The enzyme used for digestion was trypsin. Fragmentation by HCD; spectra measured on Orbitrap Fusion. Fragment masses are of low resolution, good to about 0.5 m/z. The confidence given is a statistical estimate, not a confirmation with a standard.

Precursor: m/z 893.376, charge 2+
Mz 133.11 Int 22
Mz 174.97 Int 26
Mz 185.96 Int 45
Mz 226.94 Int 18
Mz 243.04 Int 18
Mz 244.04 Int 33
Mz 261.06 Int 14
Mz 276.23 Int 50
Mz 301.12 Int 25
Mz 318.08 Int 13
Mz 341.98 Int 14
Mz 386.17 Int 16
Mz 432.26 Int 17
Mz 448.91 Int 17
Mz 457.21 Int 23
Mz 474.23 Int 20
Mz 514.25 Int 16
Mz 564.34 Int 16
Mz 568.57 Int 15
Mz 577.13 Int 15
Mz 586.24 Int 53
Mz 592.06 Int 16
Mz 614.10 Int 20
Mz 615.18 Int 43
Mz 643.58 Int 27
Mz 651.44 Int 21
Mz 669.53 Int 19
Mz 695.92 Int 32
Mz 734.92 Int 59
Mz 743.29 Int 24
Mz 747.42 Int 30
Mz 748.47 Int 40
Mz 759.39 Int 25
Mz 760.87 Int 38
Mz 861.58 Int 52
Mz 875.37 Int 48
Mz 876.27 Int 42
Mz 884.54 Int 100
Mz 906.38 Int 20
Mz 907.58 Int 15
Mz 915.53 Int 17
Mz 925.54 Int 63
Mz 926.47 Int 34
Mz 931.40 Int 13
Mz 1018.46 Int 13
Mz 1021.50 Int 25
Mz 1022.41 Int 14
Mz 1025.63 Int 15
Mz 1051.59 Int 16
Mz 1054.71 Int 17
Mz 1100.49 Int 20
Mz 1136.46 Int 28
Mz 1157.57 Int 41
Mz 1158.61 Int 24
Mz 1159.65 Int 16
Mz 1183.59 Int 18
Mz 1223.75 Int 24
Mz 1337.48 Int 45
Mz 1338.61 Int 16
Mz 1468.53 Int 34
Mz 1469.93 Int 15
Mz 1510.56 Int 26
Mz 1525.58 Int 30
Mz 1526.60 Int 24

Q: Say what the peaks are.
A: 884.54 precursor-H2O++, 734.92 b14++, 1337.48 b13, 615.18 b7, 1468.53 b14, 244.04 y2-NH3, 1525.58 b15, 1136.46 b11, 1510.56 y15-H2O, 301.12 y3-NH3, 1021.50 b10, 743.29 b8, 1526.60 b15 13C, 457.21 b5, 133.11 y1, 906.38 b9, 243.04 y2-H2O, 514.25 b6, 386.17 b4, 1338.61 b13 13C, 261.06 y2, 1022.41 b10 13C, 318.08 y3

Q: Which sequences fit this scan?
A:
- TRGAAGTQYDDSNMGQN (near certain, 99%)